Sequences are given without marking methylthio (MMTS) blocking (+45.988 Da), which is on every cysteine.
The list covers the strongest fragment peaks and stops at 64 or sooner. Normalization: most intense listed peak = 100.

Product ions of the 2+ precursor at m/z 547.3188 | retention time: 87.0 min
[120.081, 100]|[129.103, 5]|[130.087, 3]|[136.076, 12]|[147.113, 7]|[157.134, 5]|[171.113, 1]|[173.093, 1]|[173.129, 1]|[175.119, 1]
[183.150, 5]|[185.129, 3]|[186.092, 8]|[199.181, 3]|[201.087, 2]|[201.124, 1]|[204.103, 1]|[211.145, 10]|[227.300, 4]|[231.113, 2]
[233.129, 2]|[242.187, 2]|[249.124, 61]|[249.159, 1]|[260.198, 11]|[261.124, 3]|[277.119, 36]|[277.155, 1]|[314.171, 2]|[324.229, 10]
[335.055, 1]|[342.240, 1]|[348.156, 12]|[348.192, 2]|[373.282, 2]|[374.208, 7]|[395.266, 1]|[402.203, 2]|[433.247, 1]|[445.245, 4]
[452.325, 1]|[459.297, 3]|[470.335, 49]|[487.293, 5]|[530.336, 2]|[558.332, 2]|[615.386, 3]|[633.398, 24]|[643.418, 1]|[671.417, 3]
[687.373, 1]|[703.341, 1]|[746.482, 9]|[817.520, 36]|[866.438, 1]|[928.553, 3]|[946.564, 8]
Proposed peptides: {"FEAIYPLLK": "high"}
Modified residues: none
Chemical formula: C55H84N10O13
Monoisotopic mass: 1092.6219 Da
Mass error: +1.0 ppm
Intensity explained: 91%
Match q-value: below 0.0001
Measured neutral mass: 1092.623 Da
Order not fixed by the main ion series: none
Interpreted peaks:
F immonium	120.081
y1-H2O	129.103
y1-NH3	130.087
Y immonium	136.076
y1	147.113
internal AI-CO	157.134
internal EA-CO	173.093
internal PL-CO	183.150
internal AI	185.129
internal EA	201.087
internal PL	211.145
internal YP-CO	233.129
y2-H2O	242.187
a2	249.124
internal IY-CO	249.159
y2	260.198
internal YP	261.124
b2	277.119
internal IY	277.155
internal EAI	314.171
internal PLL	324.229
b3	348.156
internal AIY	348.192
y3	373.282
internal IYP	374.208
internal AIYP	445.245
y4-H2O	452.325
y4	470.335
internal IYPL	487.293
y5	633.398
b6-H2O	703.341
y6	746.482
y7	817.520
y8-H2O	928.553
y8	946.564

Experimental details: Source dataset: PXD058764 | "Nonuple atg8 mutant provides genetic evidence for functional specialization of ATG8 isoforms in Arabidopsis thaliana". Sampled organism(s): Arabidopsis thaliana. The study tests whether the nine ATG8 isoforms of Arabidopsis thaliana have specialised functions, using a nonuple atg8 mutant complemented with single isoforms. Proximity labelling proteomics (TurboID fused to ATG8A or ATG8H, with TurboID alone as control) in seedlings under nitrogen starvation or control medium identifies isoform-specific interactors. Experimental condition: strain: Col-0; material: seedlings, 7-day-old; extract: streptavidin pull-down of biotinylated proteins, on-bead trypsin digest. Enzyme used for proteolysis: trypsin. Mass spectrometer: Orbitrap Exploris 480. Fragmentation method: HCD.